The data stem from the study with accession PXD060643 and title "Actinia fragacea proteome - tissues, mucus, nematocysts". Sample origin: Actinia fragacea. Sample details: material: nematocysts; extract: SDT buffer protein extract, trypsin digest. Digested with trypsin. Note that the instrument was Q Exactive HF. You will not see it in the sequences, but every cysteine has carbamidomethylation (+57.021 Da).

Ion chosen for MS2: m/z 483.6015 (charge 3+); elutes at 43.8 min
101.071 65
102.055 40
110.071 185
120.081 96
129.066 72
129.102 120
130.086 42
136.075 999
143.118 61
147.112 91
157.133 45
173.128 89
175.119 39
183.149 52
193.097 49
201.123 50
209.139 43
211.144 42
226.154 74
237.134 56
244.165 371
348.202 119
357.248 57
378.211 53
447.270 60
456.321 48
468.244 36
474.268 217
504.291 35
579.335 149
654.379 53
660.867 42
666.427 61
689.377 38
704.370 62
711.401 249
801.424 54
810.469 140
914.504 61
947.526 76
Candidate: AGYPLHVGPAELPK [very high]
Modified residues: none; Precursor mass error: +0.2 ppm; Matched intensity: 81%; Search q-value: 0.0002
Peak labels:
101.071 65 "a2"
102.055 40 "immonium E"
110.071 185 "immonium H"
120.081 96 "?"
129.066 72 "b2"
129.102 120 "y1-18"
130.086 42 "y1-17"
136.075 999 "immonium Y"
143.118 61 "?"
147.112 91 "y1"
157.133 45 "?"
173.128 89 "?"
175.119 39 "?"
183.149 52 "int PL-28"
193.097 49 "?"
201.123 50 "?"
209.139 43 "int HV-28"
211.144 42 "int PL"
226.154 74 "y2-18"
237.134 56 "int HV"
244.165 371 "y2"
348.202 119 "int PLH"
357.248 57 "y3"
378.211 53 "?"
447.270 60 "int PLHV"
456.321 48 "?"
468.244 36 "?"
474.268 217 "y9^2"
504.291 35 "int PLHVG"
579.335 149 "y11^2"
654.379 53 "y6"
660.867 42 "y12^2"
666.427 61 "?"
689.377 38 "y13^2"
704.370 62 "?"
711.401 249 "y7"
801.424 54 "?"
810.469 140 "y8"
914.504 61 "?"
947.526 76 "y9"